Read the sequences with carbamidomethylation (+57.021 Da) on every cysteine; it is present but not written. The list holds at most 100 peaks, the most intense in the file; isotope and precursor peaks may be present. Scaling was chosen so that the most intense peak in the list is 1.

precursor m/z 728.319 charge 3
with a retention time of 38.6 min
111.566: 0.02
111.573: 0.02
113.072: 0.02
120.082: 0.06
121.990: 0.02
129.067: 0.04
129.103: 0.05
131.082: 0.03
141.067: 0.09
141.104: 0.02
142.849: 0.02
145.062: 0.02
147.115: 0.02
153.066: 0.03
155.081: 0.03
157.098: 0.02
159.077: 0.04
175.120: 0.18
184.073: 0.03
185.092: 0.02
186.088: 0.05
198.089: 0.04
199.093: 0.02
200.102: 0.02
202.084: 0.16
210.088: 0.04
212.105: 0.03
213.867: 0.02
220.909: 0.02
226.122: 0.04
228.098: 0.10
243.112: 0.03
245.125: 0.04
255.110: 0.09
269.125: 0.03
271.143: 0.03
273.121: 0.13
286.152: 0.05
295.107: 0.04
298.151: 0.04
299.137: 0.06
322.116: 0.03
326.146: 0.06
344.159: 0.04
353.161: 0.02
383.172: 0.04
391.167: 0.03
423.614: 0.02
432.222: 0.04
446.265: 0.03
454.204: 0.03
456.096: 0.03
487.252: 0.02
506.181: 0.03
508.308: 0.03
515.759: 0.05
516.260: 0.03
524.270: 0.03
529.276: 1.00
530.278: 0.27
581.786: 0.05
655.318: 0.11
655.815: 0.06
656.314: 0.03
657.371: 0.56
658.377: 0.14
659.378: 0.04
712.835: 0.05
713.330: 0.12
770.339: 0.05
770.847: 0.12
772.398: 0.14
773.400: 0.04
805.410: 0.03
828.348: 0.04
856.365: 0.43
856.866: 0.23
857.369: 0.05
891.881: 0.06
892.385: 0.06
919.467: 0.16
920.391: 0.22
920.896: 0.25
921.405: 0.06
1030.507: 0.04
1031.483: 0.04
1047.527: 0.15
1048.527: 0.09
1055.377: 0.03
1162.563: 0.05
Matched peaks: immonium F at 120.082 | internal-GA at 129.067 | a2 at 131.082 | b2-H2O at 141.067 | internal-SG at 145.062 | internal-PG at 155.081 | b2 at 159.077 | y1 at 175.120 | internal-SGG-H2O at 184.073 | internal-GGA at 186.088 | b3-H2O at 198.089 | internal-AGA at 200.102 | internal-SGG at 202.084 | internal-PGA at 226.122 | internal-GGAG at 243.112 | a4 at 245.125 | b4-H2O at 255.110 | b4 at 273.121 | y2-H2O at 286.152 | b5-H2O at 326.146 | b5 at 344.159 | b6-H2O at 383.172 | y4 at 432.222 | b7-H2O at 454.204 | y9-NH3 2+ at 515.759 | y9-NH3 2+ iso1 at 516.260 | y9 2+ at 524.270 | y5 at 529.276 | y5 iso1 at 530.278 | y10 2+ at 581.786 | y11 2+ at 655.318 | y11 2+ iso1 at 655.815 | y11 2+ iso2 at 656.314 | y6 at 657.371 | y6 iso1 at 658.377 | y6 iso2 at 659.378 | y12 2+ at 712.835 | y13 2+ at 770.339 | y7 at 772.398 | y7 iso1 at 773.400 | y15 2+ at 856.365 | y15 2+ iso1 at 856.866 | y15 2+ iso2 at 857.369 | y16 2+ at 891.881 | y16 2+ iso1 at 892.385 | y8 at 919.467 | y17 2+ at 920.391 | y17 2+ iso1 at 920.896 | y17 2+ iso2 at 921.405 | y9-NH3 at 1030.507 | y9 at 1047.527 | y9 iso1 at 1048.527 | y10 at 1162.563
First choice: ASGGAGAGDDDFDQFDKPGAER - 0.99
Modifications: none
Chemical formula: C90H131N27O37
Theoretical neutral mass: 2181.9199 Da
Backbone bonds with an ion: 16 of 21
Taxon: Homo sapiens
Neutral mass: 2181.935 Da

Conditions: Taxon: Homo sapiens. The fragmentation method was HCD.